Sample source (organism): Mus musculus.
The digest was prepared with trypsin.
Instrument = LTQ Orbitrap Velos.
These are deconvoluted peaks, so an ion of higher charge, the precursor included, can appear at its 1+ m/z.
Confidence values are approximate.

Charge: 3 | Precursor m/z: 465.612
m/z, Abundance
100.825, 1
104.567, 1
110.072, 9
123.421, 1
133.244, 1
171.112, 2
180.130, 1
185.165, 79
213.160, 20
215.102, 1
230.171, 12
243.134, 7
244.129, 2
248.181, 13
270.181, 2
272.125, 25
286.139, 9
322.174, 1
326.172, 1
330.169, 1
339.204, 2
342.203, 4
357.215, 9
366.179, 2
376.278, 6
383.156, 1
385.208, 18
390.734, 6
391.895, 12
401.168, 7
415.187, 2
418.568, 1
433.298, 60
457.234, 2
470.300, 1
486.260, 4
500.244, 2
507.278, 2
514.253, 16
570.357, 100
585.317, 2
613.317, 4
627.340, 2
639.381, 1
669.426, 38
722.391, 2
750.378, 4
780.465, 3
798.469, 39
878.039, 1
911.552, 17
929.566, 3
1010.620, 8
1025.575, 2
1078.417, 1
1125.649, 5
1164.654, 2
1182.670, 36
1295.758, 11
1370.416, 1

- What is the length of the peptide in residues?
  A total of 11 residues.

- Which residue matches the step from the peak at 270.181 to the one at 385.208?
  They sit 115.027 apart, and that matches aspartate (D) (residue mass 115.027).

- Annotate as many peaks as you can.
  [(110.072, "imm(H)"), (171.112, "int(LG)"), (180.130, "y1-NH3++"), (185.165, "a2+"), (213.160, "b2+"), (215.102, "int(DV)"), (230.171, "tag ion"), (243.134, "int(IE)"), (270.181, "b3+"), (272.125, "int(GDV)"), (286.139, "int(LGD)"), (342.203, "int(VIE)"), (357.215, "a4+"), (366.179, "int(EVH)"), (376.278, "y1+"), (385.208, "b4+"), (390.734, "y5-H2O++"), (433.298, "y2+"), (570.357, "y3+"), (639.381, "y10-H2O++"), (669.426, "y4+"), (780.465, "y5-H2O+"), (798.469, "y5+"), (911.552, "y6+"), (1010.620, "y7+"), (1125.649, "y8+"), (1164.654, "y9-H2O+"), (1182.670, "y9+"), (1295.758, "y10+")]

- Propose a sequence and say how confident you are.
  1) VLGDVIEVHGK[TMT6plex] [99%]